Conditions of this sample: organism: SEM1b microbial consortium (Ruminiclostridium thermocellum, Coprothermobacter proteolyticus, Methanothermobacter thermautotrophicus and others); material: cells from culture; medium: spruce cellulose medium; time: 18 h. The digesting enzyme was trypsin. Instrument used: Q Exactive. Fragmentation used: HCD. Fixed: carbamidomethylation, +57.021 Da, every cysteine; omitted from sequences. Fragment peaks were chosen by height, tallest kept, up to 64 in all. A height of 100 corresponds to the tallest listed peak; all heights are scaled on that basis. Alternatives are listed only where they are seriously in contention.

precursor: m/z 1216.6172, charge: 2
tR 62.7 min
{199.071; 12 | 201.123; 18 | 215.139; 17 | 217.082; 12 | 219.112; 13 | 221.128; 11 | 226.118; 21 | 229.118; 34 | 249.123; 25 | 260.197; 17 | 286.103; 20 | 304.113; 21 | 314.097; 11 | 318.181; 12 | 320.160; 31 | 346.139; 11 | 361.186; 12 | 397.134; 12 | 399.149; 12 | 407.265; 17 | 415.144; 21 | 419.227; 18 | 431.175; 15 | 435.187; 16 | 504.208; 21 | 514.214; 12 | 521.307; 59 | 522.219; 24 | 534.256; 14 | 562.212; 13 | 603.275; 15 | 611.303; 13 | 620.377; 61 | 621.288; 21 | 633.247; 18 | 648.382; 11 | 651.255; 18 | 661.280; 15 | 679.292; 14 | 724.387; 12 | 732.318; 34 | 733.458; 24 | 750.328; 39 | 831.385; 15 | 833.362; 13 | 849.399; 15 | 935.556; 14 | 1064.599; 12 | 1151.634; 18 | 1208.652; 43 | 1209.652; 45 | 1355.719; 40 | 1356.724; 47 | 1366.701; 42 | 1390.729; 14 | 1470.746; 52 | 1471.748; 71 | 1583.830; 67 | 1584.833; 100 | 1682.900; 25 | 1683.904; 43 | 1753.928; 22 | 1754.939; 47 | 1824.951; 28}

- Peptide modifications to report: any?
  No, none to report.

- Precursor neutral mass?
  The neutral mass is 2431.220 Da, from (m/z − 1.00728) × 2.

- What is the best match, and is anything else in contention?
  1. VESDTFAVLDFGSETTIVNFLK [very strong]

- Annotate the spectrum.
  199.07 int(ES-H2O), 201.12 a2, 215.14 int(TI), 217.08 int(ES), 219.11 int(FA), 221.13 int(TF-CO), 229.12 b2, 249.12 int(TF), 260.20 y2, 286.10 int(SDT-H2O), 304.11 int(SDT), 318.18 int(FAV), 320.16 int(TFA), 361.19 int(VNF), 407.27 y3, 419.23 int(TFAV), 431.18 b4, 435.19 int(DTFA), 514.21 b5-H2O, 521.31 y4, 620.38 y5, 661.28 b6-H2O, 679.29 b6, 732.32 b7-H2O, 733.46 y6, 750.33 b7, 831.39 b8-H2O, 849.40 b8, 935.56 y8, 1064.60 y9, 1151.63 y10, 1208.65 y11, 1209.65 y11 13C, 1355.72 y12, 1356.72 y12 13C, 1470.75 y13, 1471.75 y13 13C, 1583.83 y14, 1584.83 y14 13C, 1682.90 y15, 1683.90 y15 13C, 1753.93 y16

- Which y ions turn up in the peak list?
  y2, y3, y4, y5, y6, y8, y9, y10, y11, y12, y13, y14, y15 and y16.

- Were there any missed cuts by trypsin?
  None present.